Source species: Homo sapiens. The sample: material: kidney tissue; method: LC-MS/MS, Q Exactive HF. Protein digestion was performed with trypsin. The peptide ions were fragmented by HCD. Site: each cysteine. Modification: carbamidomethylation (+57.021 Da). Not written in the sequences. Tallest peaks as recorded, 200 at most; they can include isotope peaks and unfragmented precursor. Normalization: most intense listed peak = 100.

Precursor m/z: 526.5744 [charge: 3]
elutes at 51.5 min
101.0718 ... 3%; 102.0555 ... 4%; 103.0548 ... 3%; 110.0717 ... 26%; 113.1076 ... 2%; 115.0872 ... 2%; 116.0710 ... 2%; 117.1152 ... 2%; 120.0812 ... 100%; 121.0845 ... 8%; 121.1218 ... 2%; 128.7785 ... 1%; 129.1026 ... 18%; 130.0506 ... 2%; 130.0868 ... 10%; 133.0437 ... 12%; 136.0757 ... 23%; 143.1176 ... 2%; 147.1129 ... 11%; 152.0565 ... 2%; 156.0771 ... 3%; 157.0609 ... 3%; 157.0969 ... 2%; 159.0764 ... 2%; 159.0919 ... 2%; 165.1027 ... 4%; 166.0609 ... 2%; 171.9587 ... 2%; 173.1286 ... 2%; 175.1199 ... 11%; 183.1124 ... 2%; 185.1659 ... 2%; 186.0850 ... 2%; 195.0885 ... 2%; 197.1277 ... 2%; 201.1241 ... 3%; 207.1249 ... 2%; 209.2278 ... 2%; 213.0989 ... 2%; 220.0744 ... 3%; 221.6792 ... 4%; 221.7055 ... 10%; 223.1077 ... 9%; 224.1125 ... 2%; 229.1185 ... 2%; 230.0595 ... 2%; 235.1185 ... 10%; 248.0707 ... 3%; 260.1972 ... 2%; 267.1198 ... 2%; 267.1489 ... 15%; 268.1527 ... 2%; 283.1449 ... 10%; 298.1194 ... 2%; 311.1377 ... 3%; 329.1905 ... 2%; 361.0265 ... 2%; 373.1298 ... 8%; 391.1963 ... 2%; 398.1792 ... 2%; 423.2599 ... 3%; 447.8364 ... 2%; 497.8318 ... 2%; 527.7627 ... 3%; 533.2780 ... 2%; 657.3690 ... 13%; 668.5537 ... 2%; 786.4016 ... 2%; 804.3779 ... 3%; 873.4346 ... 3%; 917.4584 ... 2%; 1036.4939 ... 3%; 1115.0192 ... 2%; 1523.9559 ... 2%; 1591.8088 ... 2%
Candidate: FFCSYSEPHYIK
Confidence: 99%
Formula: C75H100N16O20S
Mass error: -0.4 ppm
Explained intensity: 65%
Cleavages seen: 7 of 11
Source protein: AP-4 complex subunit beta-1 (AP4B1, Q9Y6B7)
Precursor neutral mass: 1576.701 Da
Peak annotations:
* 102.0555 = imm. E
* 110.0717 = imm. H
* 120.0812 = imm. F
* 121.0845 = imm. F isotope
* 129.1026 = y(1)-H2O
* 130.0868 = y(1)-NH3
* 133.0437 = imm. C(cam)
* 136.0757 = imm. Y
* 147.1129 = y(1)
* 207.1249 = int(PH-CO)
* 220.0744 = int(CS-CO)
* 230.0595 = int(CS-H2O)
* 235.1185 = int(PH)
* 248.0707 = int(CS)
* 260.1972 = y(2)
* 267.1489 = a(2)
* 268.1527 = a(2) isotope
* 329.1905 = y(5)++
* 398.1792 = int(PHY)
* 423.2599 = y(3)
* 657.3690 = y(5)
* 786.4016 = y(6)
* 873.4346 = y(7)
* 1036.4939 = y(8)